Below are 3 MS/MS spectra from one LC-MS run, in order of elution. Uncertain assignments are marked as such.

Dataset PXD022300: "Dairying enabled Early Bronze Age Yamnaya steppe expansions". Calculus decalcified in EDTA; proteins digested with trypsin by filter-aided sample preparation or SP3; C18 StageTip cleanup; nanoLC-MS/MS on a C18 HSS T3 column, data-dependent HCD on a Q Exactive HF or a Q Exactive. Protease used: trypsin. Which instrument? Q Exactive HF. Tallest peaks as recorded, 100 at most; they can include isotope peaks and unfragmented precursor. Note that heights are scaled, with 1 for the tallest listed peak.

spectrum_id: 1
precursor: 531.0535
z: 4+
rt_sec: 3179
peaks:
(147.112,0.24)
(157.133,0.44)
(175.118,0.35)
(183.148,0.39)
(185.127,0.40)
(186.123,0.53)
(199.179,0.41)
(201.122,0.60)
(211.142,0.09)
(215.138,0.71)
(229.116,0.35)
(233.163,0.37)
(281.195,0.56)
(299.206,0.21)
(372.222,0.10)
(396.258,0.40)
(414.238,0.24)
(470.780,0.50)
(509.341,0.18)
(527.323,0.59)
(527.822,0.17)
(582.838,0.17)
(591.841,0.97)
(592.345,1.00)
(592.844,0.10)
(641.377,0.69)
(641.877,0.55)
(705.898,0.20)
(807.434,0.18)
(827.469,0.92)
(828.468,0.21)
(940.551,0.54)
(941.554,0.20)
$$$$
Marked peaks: 147.112 y1; 372.222 y3; 827.469 y7; 414.238 y7++; 940.551 y8; 470.780 y8++; 527.323 y9++; 591.841 y10++; 641.377 y11++; 705.898 y12++; 186.123 b2; 299.206 b3; 396.258 b4; 509.341 b5; 582.838 y10-H2O++; 281.195 b3-H2O; 183.148 int. LP-CO; 201.122 int. IN(+0.98)-CO; 211.142 int. LP; 229.116 int. IN(+0.98); 527.822 y9++ isotope; 592.345 y10++ isotope; 592.844 y10++ 2nd isotope; 641.877 y11++ isotope; 828.468 y7 isotope; 941.554 y8 isotope
Assignment: GKLPIN(+0.98)SEVEILGIREPQK
Reliability: toss-up
Lower-ranked matches: GKLPINSEVEILGIREPQK as its M+1 isotope (long shot)

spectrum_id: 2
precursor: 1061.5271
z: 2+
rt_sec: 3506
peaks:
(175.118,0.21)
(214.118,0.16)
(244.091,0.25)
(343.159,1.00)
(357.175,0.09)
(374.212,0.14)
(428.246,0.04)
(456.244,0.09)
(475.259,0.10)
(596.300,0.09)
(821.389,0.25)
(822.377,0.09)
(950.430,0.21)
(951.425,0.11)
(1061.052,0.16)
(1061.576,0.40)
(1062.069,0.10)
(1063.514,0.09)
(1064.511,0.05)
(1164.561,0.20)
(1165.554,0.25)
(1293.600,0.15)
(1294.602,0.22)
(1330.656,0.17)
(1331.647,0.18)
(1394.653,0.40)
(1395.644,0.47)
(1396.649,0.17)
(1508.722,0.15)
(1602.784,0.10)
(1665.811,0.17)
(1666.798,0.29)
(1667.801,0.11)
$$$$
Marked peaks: 175.118 y1; 374.212 y3; 475.259 y4; 821.389 y7; 950.430 y8; 1063.514 y9; 1164.561 y10; 1293.600 y11; 1394.653 y12; 1665.811 y15; 214.118 b2; 343.159 b3; 456.244 b4; 1330.656 y12-CH4SO; 596.300 b6-H2O; 428.246 a4; 244.091 int. NQ(+0.98); 357.175 int. NQ(+0.98)I; 951.425 y8 isotope; 1064.511 y9 isotope; 1165.554 y10 isotope; 1294.602 y11 isotope
Assignment: VNQ(+0.98)IGTLTETLEAM(+15.99)QTAQR as its M+1 isotope
Reliability: very likely

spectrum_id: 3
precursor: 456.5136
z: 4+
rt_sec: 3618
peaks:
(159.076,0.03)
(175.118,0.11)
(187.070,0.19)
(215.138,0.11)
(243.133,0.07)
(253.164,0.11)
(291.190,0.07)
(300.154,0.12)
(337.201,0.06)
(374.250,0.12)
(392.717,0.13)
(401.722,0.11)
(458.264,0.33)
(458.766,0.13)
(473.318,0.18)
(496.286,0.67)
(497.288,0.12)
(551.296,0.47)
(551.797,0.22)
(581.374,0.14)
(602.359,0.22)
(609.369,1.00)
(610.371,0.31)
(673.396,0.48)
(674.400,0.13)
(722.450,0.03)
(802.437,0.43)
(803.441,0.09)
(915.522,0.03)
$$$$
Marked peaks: 473.318 y4; 602.359 y5; 673.396 y6; 337.201 y6++; 802.437 y7; 401.722 y7++; 609.369 b6; 722.450 b7; 392.717 y7-H2O++; 610.371 b6 isotope; 674.400 y6 isotope; 803.441 y7 isotope
Assignment: VVGPKQIQVAEAQ(+0.98)NVLK as its M+1 isotope
Reliability: toss-up
Lower-ranked matches: VVGPKQIQ(+0.98)VAEAQ(+0.98)NVLK (long shot)